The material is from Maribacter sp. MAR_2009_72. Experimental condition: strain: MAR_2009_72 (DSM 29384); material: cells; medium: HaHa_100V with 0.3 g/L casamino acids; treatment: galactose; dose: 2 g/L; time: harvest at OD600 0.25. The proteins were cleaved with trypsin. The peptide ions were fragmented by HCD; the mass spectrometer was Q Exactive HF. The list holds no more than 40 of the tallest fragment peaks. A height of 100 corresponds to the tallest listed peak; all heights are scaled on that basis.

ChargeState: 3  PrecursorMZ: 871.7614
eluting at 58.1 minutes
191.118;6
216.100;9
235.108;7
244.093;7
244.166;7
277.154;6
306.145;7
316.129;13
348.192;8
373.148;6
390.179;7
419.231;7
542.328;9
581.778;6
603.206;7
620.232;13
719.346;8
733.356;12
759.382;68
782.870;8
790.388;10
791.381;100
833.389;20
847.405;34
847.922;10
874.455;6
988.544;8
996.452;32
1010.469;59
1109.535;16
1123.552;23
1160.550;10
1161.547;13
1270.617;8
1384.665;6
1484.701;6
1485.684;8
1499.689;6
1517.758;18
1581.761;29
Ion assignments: 306.145 (int(AAY)), 316.129 (b2), 348.192 (int(AYI)), 373.148 (b3), 390.179 (int(QNF)), 419.231 (int(AAYI)), 759.382 (y14-CH4SO^2+), 782.870 (y14-NH3^2+), 791.381 (y14^2+), 847.922 (y15^2+), 1109.535 (b20-NH3^2+), 1484.701 (y13), 1517.758 (y14-CH4SO), 1581.761 (y14)
Candidate peptides:
#1 WEGQAAYIIPPIQNFHNGPTGM[Oxidation]R (60%)
Measured neutral mass: 2612.262 Da